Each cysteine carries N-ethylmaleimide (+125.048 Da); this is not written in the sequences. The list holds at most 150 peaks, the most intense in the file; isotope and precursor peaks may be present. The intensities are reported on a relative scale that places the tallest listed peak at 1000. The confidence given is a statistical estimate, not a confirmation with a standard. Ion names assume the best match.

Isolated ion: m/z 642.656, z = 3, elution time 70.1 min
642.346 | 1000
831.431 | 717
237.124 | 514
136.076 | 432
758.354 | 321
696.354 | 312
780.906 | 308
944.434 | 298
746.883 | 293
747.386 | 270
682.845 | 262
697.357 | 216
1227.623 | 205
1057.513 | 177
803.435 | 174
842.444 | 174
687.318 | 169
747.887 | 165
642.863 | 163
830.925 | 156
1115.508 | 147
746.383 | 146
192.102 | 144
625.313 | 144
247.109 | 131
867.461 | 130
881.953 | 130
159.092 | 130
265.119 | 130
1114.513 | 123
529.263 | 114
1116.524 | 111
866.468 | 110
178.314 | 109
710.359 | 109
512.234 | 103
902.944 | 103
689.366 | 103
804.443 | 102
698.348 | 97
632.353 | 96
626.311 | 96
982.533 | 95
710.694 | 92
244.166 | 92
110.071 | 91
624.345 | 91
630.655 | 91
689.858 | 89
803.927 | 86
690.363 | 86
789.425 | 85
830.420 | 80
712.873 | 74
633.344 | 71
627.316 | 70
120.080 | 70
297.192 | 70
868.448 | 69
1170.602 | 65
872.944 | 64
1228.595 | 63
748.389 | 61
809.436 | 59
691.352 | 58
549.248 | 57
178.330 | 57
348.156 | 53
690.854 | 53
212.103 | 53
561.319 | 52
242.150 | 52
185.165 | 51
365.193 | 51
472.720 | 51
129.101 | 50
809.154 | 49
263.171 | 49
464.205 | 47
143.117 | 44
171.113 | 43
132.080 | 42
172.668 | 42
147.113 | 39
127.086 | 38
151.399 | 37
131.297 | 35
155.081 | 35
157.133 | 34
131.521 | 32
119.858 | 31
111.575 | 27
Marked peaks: y1 +K at 147.11 | y2 +P at 244.17 | y5 +CQS at 687.32 | y6 +A at 758.35 | y7 +W at 944.43 | y7++ at 472.72 | y8 +L at 1057.51 | y8++ at 529.26 | y9 +L at 1170.60 | y10 +G at 1227.62 | y11++ +H at 682.85 | y13++ +PV at 780.91 | y14++ +T at 831.43 | y15++ +T at 881.95 | b2 +YT at 265.12 | b9 at 982.53 | y1-H2O at 129.10 | y7-NH3++ at 464.21 | y15-H2O++ at 872.94 | b2-H2O at 247.11 | b3-H2O at 348.16 | a2 at 237.12 | int GL-CO at 143.12 | int GL at 171.11 | H immonium at 110.07 | Y immonium at 136.08 | W immonium at 159.09
Suggested sequence: YTTPVHGLLWACQSPK
Confidence in the match: firm
Alternative assignments: none
Formula: C89H132N22O24S
Theoretical neutral mass: 1924.9506 Da
Bonds covered: 12 of 15
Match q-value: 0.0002
Precursor neutral mass: 1924.946 Da

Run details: The study covers Yarrowia lipolytica and Rhodotorula toruloides. The sample: strain: IFO0880; material: cells; method: label-free data-dependent acquisition, Orbitrap Fusion Lumos. The digesting enzyme was trypsin. Method used for fragmentation: HCD.